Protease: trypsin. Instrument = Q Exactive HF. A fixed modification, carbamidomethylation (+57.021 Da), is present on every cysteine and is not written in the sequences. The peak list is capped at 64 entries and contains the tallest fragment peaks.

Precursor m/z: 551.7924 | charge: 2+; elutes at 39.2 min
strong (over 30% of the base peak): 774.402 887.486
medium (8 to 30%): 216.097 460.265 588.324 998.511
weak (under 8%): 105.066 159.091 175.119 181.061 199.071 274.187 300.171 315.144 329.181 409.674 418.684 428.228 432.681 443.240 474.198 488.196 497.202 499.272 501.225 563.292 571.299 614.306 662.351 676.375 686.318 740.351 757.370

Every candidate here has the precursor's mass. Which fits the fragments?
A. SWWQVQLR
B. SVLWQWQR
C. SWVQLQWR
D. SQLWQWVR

D
Counting the matched b and y ions gives 1 for A, 1 for B, 1 for C and 8 for D.

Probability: 0.99
Marked peaks: 887.486 = y6 | 774.402 = y5 | 588.324 = y4 | 216.097 = b2 | 998.511 = y7-NH3 | 460.265 = y3 | 571.299 = y4-NH3 | 757.370 = y5-NH3 | 175.119 = y1 | 315.144 = internal WQ | 329.181 = b3 | 443.240 = y3-NH3 | 428.228 = internal QLW | 614.306 = internal LWQW | 159.091 = W immonium | 274.187 = y2 | 300.171 = internal LW | 501.225 = internal WQW | 199.071 = b2-NH3